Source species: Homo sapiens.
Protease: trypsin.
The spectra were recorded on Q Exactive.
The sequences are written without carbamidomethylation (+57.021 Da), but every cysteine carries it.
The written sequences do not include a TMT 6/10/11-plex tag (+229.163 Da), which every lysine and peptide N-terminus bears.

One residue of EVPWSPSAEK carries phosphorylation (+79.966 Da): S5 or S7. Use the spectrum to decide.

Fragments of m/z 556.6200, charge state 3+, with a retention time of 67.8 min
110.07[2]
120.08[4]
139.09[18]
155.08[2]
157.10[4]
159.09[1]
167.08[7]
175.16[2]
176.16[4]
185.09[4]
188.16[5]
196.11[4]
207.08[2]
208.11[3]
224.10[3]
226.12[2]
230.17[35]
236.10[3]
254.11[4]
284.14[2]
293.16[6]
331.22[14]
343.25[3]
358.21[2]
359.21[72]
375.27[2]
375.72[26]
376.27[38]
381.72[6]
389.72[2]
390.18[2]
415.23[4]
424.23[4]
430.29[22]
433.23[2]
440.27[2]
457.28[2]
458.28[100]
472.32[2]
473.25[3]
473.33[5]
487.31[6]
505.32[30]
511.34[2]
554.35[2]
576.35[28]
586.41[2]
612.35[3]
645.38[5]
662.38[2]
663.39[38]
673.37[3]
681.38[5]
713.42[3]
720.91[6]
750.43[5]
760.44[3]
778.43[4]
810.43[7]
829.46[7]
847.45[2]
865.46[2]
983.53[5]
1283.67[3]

The site turns out to be S5: EVPWS[+79.9663]PSAEK. Ion(s) y4 at 663.39 and y5 at 760.44: match for S5, no match for S7.

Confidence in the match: 99%
Ions assigned:
157.10  int PS-CO
159.09  imm W
167.08  int PS-H2O
185.09  int PS
230.17  whole tag
284.14  int PW
331.22  a1
359.21  b1
376.27  y1
415.23  y6-H3PO4++
430.29  a2
440.27  b2-H2O
458.28  b2
487.31  y2-H2O
505.32  y2
576.35  y3
645.38  y4-H2O
663.39  y4
760.44  y5
810.43  b5-H3PO4
829.46  y6-H3PO4